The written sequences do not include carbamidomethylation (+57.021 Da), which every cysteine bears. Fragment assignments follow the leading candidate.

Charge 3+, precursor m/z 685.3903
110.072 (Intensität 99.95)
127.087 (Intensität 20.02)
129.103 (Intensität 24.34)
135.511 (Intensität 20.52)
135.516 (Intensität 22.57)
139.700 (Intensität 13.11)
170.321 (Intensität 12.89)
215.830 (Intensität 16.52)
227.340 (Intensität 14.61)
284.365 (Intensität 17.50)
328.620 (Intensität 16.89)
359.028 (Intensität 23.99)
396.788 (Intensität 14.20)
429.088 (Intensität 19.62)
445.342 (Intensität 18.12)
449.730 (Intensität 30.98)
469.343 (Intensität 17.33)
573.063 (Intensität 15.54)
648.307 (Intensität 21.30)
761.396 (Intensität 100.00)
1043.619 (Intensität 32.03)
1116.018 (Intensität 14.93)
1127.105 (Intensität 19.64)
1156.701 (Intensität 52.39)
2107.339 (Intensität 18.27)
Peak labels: immonium H (110.072) | y1-18 (129.103) | b7^2+ (449.730) | b5 (648.307) | b6 (761.396) | y9 (1043.619) | y10 (1156.701)
Proposed sequence: RYQEALHLGSQLLRELK
Estimated probability: 0.90
Modified residues: none; Chemical formula: C91H152N28O26; Calculated mass: 2053.1433 Da; Matched intensity: 53%; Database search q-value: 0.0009; Protein: 26S proteasome non-ATPase regulatory subunit 11 (Psmd11, Q8BG32); Taxon: Mus musculus; Precursor neutral mass: 2053.149 Da; Order taken from the database: R1-A5, G9-K17

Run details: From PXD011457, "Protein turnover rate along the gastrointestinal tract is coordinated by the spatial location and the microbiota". Sample from Mus musculus. Experimental condition: fraction: SAX fraction pH 3. For digestion, trypsin was used. Fragmentation | HCD.